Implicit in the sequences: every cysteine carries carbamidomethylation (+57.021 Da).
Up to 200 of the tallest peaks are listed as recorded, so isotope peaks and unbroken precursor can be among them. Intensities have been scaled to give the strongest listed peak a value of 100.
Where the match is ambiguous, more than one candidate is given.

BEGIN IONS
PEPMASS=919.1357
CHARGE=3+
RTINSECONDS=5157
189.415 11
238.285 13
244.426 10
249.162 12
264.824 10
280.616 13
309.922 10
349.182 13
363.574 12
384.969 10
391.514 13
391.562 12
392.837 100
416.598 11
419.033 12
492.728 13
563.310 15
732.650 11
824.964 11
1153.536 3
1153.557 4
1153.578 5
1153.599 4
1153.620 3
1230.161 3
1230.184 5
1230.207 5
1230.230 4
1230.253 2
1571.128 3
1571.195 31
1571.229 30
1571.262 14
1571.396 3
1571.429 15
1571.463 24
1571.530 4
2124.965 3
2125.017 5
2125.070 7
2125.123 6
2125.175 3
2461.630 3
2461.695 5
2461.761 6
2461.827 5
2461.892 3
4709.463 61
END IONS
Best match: IVPGAGACETAVSIYLENYALTLSSR, tentative, 60% or none of these, tentative, 40%
Matched peaks: 349.182 is y3; 563.310 is y5; 1153.578 is y10

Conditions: Source organism: Schistosoma mansoni. Recorded for this sample: material: esophageal fragment of adult worm; time: adult, 45 days after mouse infection. enzyme=trypsin. Measured on Q Exactive HF.